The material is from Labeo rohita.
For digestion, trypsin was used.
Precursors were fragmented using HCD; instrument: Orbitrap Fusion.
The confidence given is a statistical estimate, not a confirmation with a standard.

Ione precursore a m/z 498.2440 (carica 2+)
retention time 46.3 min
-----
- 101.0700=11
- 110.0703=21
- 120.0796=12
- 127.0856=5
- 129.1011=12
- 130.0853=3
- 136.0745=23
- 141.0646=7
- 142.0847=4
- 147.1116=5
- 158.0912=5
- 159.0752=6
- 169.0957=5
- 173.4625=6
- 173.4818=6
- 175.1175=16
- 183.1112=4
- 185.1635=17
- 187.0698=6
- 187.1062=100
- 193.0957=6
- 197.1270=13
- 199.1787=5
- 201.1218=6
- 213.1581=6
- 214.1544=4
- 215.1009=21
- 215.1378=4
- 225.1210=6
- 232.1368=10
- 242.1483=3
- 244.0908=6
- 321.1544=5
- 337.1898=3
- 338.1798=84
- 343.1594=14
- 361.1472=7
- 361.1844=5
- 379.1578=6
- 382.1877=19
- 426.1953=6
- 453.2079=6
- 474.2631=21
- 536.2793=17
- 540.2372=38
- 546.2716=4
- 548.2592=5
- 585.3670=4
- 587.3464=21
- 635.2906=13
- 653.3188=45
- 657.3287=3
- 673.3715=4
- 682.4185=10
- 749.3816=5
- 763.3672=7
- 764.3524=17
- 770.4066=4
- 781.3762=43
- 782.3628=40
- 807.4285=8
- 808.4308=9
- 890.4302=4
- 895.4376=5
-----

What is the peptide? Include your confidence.
1. DVQLSDYR (99%)

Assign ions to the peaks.
- Imm-Q, 101.0700
- Imm-Y, 136.0745
- y1-NH3, 158.0912
- y1, 175.1175
- internal LS-H2O, 183.1112
- a2, 187.1062
- internal LS, 201.1218
- internal QL-CO, 214.1544
- b2, 215.1009
- internal QL, 242.1483
- y2-NH3, 321.1544
- y2, 338.1798
- b3, 343.1594
- y6-H2O 2+, 382.1877
- y3, 453.2079
- y4, 540.2372
- y5, 653.3188
- y6-H2O, 763.3672
- y6-NH3, 764.3524
- y6, 781.3762
Probable second peptide in the scan: ADGYILEGR [z=2] - b2 187.0698, y2 232.1368, b3 244.0908, y4 474.2631, y5 587.3464, y7 807.4285